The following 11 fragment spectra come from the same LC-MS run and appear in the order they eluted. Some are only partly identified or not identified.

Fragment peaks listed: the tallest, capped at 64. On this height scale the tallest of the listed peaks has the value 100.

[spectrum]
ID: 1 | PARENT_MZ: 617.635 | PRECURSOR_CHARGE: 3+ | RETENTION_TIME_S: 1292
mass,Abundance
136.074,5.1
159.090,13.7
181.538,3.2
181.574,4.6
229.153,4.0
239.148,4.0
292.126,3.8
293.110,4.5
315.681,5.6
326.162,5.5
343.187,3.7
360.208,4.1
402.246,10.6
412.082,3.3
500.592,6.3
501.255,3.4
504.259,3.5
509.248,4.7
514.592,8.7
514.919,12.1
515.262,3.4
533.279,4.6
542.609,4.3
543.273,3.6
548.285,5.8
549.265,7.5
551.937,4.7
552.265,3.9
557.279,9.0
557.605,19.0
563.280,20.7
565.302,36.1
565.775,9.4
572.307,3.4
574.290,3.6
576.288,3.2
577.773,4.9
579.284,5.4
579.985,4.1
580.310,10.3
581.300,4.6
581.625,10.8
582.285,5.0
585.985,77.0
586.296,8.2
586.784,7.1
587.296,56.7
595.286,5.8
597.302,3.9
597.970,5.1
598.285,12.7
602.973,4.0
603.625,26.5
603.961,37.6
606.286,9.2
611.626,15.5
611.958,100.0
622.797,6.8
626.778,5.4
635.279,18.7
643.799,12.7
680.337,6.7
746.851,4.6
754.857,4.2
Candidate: WRNRC[+57.0215]QNRDVRQY
Est. probability: 90%
Not ruled out: nothing close
Chemical formula: C76H119N31O22S | Bond coverage: 3 of 12
Fragment assignments:
  136.074 imm(Y)
  159.090 imm(W)
  293.110 y2-NH3
  326.162 b2-NH3
  343.187 b2
  548.285 y4-NH3
  565.302 y4
  577.773 b8-NH3^2+
  586.296 b8^2+
  611.626 precursor-H2O^3+
  611.958 precursor-NH3^3+
  635.279 b9-NH3^2+
  643.799 b9^2+
  680.337 y5
  754.857 y11^2+

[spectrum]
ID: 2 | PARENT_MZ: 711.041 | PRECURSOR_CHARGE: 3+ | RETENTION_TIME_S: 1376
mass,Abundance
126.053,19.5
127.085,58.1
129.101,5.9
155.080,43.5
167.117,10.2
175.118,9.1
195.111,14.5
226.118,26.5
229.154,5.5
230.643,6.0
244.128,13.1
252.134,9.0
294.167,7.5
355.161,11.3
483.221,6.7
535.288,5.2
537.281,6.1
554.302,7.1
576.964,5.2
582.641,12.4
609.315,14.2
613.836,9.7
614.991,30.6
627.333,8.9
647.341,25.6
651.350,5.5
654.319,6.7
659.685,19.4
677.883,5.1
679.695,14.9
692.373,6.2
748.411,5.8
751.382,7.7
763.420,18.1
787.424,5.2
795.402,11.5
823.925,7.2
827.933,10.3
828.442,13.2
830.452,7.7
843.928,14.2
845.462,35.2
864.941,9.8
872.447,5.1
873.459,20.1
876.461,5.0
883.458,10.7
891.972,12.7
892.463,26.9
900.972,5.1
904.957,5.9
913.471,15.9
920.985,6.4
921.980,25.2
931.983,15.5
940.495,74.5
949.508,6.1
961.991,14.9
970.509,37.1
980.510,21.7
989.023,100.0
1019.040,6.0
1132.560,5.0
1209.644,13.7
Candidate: GPPPQEGNKPQRPPPPGRPQ
Est. probability: 99%
Not ruled out: nothing close
Chemical formula: C93H147N31O27 | Bond coverage: 12 of 19
Fragment assignments:
  127.085 a2
  155.080 b2
  167.117 PP-CO internal
  195.111 PP internal
  226.118 y2-H2O
  244.128 y2
  252.134 b3
  355.161 PQE internal
  537.281 y5-NH3
  554.302 y5
  613.836 y11^2+
  627.333 y17^3+
  651.350 y6
  654.319 PQEGNK internal
  659.685 y18^3+
  677.883 y12^2+
  692.373 b13^2+
  748.411 y7
  763.420 y14^2+
  827.933 y15^2+
  828.442 y8-NH3
  845.462 y8
  883.458 y16-NH3^2+
  891.972 y16^2+
  931.983 y17-NH3^2+
  940.495 y17^2+
  980.510 y18-NH3^2+
  989.023 y18^2+
  1209.644 y11-NH3

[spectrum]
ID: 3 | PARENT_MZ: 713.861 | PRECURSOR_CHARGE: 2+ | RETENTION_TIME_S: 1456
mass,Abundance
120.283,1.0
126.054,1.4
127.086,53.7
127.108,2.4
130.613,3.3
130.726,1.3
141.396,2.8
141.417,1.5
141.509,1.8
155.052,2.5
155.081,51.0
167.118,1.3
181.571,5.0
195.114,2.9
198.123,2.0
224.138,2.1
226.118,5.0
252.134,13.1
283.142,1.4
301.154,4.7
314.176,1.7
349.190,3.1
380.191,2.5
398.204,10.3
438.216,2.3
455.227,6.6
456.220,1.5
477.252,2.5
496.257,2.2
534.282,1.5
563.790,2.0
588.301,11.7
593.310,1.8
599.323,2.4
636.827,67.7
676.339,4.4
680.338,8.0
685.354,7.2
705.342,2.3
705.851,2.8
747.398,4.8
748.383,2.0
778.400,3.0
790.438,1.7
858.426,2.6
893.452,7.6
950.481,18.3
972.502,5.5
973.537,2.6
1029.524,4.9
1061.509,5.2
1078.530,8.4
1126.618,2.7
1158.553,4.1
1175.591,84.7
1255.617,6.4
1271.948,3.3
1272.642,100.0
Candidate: GPPPQGGRPQGPPQG
Est. probability: 99%
Not ruled out: nothing close
Chemical formula: C61H95N21O19 | Bond coverage: 11 of 14
Fragment assignments:
  127.086 a2
  155.081 b2
  167.118 PP-CO internal
  195.114 PP internal
  198.123 PQ-CO internal
  224.138 a3
  226.118 PQ internal
  252.134 b3
  283.142 y3-H2O
  301.154 y3
  349.190 b4
  380.191 y4-H2O
  398.204 y4
  455.227 y5
  477.252 b5
  563.790 b12^2+
  588.301 y12^2+
  636.827 y13^2+
  676.339 b14^2+
  680.338 y7
  685.354 y14^2+
  705.342 precursor-NH3^2+
  747.398 b8
  893.452 y9
  950.481 y10
  972.502 b10
  1029.524 b11
  1061.509 y11-NH3
  1078.530 y11
  1158.553 y12-NH3
  1175.591 y12
  1255.617 y13-NH3
  1272.642 y13

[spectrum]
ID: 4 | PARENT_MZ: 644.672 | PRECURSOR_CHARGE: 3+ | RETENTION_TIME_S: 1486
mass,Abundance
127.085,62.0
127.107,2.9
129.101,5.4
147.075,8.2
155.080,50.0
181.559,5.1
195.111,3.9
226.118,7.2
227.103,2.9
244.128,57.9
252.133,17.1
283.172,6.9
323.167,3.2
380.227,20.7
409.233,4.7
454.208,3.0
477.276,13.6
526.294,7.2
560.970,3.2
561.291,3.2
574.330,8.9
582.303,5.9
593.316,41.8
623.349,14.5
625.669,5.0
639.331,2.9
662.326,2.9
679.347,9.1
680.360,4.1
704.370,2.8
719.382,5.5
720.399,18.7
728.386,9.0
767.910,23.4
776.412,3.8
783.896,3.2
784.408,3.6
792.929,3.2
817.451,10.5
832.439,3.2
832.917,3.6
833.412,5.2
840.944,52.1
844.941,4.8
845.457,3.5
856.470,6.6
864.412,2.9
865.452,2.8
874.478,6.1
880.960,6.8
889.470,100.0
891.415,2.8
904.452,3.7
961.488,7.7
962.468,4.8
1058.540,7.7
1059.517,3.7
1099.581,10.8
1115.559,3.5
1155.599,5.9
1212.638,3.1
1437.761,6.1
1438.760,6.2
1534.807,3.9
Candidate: GPPPQGGNKPQGPPPPGKPQ
Est. probability: 99%
Not ruled out: nothing close
Chemical formula: C86H134N26O25 | Bond coverage: 11 of 19
Fragment assignments:
  127.085 a2
  147.075 y1
  155.080 b2
  195.111 PP internal
  226.118 y2-H2O
  227.103 y2-NH3
  244.128 y2
  252.133 b3
  283.172 PGK internal
  323.167 PPQ internal
  380.227 PPGK internal
  409.233 y8^2+
  477.276 PPPGK internal
  526.294 y5
  574.330 PPPPGK internal
  593.316 y18^3+
  623.349 y6
  720.399 y7
  728.386 y15^2+
  783.896 y16-NH3^2+
  817.451 y8
  832.439 y17-NH3^2+
  833.412 b9
  840.944 y17^2+
  844.941 b18^2+
  874.478 y9
  880.960 y18-NH3^2+
  889.470 y18^2+
  1058.540 b11
  1099.581 y11
  1115.559 b12
  1438.760 y15-NH3

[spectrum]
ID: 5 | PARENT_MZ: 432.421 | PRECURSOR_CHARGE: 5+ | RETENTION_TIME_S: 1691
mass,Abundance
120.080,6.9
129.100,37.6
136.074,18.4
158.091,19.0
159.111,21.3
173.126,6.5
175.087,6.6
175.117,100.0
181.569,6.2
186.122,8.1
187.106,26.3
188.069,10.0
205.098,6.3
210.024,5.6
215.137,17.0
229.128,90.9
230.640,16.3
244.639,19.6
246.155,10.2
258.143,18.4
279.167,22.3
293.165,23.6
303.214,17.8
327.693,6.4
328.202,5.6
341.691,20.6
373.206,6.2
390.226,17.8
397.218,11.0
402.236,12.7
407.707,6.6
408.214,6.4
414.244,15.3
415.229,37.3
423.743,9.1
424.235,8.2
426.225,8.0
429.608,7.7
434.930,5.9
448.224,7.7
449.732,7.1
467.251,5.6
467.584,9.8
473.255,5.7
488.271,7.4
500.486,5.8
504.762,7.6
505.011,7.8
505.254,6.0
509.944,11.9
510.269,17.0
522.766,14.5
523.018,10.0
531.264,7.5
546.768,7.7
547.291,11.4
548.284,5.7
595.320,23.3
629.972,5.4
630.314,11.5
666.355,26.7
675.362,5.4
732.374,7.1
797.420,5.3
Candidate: AAKMEVKKC[+57.0215]VDTMAYEKR
Est. probability: 90%
Not ruled out: nothing close
Chemical formula: C91H156N26O28S3 | Bond coverage: 8 of 17
Fragment assignments:
  136.074 imm(Y)
  158.091 y1-NH3
  175.117 y1
  303.214 y2
  414.244 y3-H2O
  415.229 y3-NH3
  449.732 y7^2+
  510.269 y12^3+
  531.264 b5
  595.320 y4
  629.972 y15^3+
  666.355 y5

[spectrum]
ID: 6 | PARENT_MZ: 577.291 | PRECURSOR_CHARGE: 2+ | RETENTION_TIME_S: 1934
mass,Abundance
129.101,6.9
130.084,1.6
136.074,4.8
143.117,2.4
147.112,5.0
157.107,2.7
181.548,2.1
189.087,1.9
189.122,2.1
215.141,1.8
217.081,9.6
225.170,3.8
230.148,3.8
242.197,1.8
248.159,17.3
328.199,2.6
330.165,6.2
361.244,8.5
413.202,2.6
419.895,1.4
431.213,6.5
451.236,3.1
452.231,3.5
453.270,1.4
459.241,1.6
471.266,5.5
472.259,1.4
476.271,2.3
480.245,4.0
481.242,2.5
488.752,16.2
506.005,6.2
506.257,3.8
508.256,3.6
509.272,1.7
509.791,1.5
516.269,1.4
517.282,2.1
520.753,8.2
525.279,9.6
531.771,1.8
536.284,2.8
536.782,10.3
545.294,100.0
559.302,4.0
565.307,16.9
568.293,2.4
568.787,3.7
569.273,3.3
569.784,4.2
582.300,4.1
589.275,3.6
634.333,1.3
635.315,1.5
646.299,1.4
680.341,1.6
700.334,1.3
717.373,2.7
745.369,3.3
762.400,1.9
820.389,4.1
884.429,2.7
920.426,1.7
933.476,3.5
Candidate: RLGM[+15.9949]DGYRGI
Est. probability: 90%
Not ruled out: nothing close
Chemical formula: C48H80N16O15S | Bond coverage: 4 of 9
Fragment assignments:
  136.074 imm(Y)
  189.122 y2
  242.197 a2
  328.199 y3-NH3
  525.279 b5-CH4SO
  545.294 precursor-CH4SO^2+
  565.307 y5
  568.293 precursor-H2O^2+
  582.300 b6-CH4SO
  589.275 b5
  646.299 b6
  680.341 y6
  820.389 y8-CH4SO
  933.476 y9-CH4SO

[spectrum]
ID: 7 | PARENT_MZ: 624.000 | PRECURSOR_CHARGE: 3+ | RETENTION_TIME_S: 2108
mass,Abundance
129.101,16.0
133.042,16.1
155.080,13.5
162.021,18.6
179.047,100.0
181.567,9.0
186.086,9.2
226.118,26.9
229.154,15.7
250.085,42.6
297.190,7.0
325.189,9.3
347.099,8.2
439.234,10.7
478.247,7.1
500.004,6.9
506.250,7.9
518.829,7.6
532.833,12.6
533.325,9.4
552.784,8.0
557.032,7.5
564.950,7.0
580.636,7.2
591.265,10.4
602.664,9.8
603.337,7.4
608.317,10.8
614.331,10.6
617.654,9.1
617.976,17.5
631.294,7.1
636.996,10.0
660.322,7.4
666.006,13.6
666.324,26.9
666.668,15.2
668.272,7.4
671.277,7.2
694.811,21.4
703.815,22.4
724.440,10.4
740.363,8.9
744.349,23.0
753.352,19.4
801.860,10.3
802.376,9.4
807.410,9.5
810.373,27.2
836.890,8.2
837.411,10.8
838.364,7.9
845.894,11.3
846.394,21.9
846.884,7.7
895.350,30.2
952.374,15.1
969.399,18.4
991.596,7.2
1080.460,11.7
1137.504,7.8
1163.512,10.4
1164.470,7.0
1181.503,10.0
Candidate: KKC[+57.0215]VDTM[+15.9949]AYEKRVLI
Est. probability: 60%
Not ruled out: nothing close
Fragment assignments:
  129.101 b2^2+
  133.042 imm(C(cam))
  807.410 y13^2+
  991.596 y8

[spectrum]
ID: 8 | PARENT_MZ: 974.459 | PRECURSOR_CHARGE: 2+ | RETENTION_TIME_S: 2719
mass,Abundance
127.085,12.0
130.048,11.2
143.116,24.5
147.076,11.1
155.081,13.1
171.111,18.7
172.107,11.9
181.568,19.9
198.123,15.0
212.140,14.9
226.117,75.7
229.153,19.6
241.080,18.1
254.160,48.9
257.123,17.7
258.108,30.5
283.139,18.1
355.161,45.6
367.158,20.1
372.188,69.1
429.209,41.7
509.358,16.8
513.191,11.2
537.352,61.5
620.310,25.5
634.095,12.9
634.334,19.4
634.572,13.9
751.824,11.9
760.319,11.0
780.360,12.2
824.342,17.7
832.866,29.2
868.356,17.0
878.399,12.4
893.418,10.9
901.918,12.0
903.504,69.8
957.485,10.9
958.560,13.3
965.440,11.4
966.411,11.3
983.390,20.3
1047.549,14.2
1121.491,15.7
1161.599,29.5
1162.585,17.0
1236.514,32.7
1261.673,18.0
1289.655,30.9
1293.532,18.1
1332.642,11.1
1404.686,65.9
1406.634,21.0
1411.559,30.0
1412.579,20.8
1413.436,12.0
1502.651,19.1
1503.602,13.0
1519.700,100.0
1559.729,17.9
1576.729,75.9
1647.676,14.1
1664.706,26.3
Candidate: GLLPRPPGDSGNQDDGPQQ
Est. probability: 99%
Not ruled out: nothing close
Chemical formula: C80H126N26O31 | Bond coverage: 11 of 18
Fragment assignments:
  127.085 PG-CO internal
  130.048 y1-NH3
  143.116 a2
  147.076 y1
  155.081 PG internal
  171.111 b2
  198.123 PQ-CO internal
  226.117 PQ internal
  254.160 PR internal
  257.123 y2-H2O
  258.108 y2-NH3
  283.139 GPQ internal
  355.161 y3-NH3
  367.158 PPGD internal
  372.188 y3
  429.209 y4
  509.358 a5
  537.352 b5
  620.310 PRPPGD internal
  780.360 b16-NH3^2+
  824.342 y16-NH3^2+
  832.866 y16^2+
  903.504 b9
  965.440 precursor-H2O^2+
  1047.549 b11
  1161.599 b12
  1289.655 b13
  1404.686 b14
  1411.559 y14
  1519.700 b15
  1559.729 b16-NH3
  1576.729 b16
  1647.676 y16-NH3
  1664.706 y16

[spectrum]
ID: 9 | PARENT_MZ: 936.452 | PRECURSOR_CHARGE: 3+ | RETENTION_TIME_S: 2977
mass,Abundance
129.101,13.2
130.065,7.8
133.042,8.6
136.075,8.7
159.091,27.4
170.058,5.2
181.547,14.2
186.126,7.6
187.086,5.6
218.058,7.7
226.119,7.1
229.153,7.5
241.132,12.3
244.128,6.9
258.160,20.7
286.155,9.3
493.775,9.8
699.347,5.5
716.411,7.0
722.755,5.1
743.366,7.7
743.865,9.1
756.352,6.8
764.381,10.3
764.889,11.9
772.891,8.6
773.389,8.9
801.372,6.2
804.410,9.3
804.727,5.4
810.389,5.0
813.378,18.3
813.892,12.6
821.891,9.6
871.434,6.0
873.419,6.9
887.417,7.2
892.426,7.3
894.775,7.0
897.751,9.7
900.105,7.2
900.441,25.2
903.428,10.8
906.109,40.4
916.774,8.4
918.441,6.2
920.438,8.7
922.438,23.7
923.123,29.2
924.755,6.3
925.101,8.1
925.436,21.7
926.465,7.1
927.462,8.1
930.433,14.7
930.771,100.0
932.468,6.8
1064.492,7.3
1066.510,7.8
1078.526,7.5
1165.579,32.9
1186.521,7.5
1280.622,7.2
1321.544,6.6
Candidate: WVAWRNRC[+57.0215]QNRDVRQYVQGC[+57.0215]GV
Est. probability: 60%
Not ruled out: nothing close
Fragment assignments:
  133.042 imm(C(cam))
  136.075 imm(Y)
  159.091 imm(W)
  258.160 a2
  286.155 b2
  764.381 b11^2+
  764.889 b11^2+ M+1
  813.378 b12-NH3^2+
  821.891 b12^2+
  871.434 b13^2+
  930.771 precursor-NH3^3+
  1066.510 y9
  1165.579 y10
  1280.622 y11

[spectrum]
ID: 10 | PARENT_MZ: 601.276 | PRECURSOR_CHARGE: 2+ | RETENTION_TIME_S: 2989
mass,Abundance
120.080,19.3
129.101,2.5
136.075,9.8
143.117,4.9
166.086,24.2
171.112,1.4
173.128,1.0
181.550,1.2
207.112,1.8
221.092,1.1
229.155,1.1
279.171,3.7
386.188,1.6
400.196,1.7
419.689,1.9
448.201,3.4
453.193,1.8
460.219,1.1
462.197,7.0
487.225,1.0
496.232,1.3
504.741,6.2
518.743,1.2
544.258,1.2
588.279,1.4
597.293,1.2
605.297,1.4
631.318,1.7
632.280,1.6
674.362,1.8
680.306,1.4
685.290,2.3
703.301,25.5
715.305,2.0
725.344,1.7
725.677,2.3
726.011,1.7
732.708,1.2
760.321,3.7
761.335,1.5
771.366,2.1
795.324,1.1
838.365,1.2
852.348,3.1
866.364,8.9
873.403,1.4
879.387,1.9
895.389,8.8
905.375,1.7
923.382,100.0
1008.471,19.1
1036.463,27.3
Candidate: AGDRSTDYGIF
Est. probability: 99%
Not ruled out: nothing close
Chemical formula: C52H76N14O19 | Bond coverage: 7 of 10
Fragment assignments:
  120.080 imm(F)
  136.075 imm(Y)
  143.117 GI-CO internal
  166.086 y1
  171.112 GI internal
  221.092 YG internal
  279.171 y2
  400.196 b4
  453.193 b9-H2O^2+
  460.219 DRST internal
  462.197 b9^2+
  487.225 b5
  518.743 b10^2+
  588.279 b6
  685.290 b7-H2O
  703.301 b7
  838.365 a8
  866.364 b8
  895.389 a9
  905.375 b9-H2O
  923.382 b9
  1008.471 a10
  1036.463 b10

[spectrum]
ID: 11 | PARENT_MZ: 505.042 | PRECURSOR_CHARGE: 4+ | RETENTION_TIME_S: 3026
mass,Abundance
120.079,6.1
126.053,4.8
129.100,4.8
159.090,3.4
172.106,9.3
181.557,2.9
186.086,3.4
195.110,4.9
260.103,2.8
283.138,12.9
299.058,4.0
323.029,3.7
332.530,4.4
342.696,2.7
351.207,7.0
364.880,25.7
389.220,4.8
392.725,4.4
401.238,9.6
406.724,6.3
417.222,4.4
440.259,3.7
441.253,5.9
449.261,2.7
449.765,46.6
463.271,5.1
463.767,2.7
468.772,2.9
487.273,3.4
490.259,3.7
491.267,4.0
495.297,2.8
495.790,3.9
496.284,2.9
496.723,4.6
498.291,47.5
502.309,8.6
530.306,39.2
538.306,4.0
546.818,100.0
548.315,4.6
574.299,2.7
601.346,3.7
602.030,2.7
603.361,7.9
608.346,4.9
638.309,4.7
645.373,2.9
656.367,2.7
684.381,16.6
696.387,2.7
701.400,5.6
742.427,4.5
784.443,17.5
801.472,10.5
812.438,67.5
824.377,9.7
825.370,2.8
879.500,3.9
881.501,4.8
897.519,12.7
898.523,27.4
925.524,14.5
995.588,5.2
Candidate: RPYLPGQLPPPPLYRPR
Est. probability: 99%
Not ruled out: nothing close
Chemical formula: C96H149N27O21 | Bond coverage: 8 of 16
Fragment assignments:
  186.086 GQ internal
  283.138 PGQ internal
  332.530 y8^3+
  342.696 b6^2+
  364.880 y9^3+
  389.220 PPPP internal
  392.725 y6-NH3^2+
  401.238 y6^2+
  406.724 b7^2+
  417.222 b3
  441.253 y7-NH3^2+
  449.765 y7^2+
  463.271 b8^2+
  498.291 y8^2+
  502.309 a4
  530.306 b4
  538.306 y9-NH3^2+
  546.818 y9^2+
  603.361 y10^2+
  684.381 b6
  784.443 y6-NH3
  801.472 y6
  812.438 b7
  881.501 y7-NH3
  898.523 y7
  925.524 b8

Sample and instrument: The sample analysed here came from Homo sapiens. Endogenous (native) tear fluid peptides were profiled to characterise circulating O-glycopeptides and how O-glycan proximity affects proteolytic cleavage. Tear fluid from two individual donors and one pooled sample was analysed label-free without enzymatic digestion. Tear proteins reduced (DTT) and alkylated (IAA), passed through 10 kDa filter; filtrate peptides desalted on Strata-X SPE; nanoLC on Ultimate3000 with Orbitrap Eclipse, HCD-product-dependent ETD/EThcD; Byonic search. Experimental condition: material: tear fluid; extract: endogenous peptides (10 kDa filtrate). No protease step here; the peptides were measured undigested. Instrument: Orbitrap Eclipse, HCD.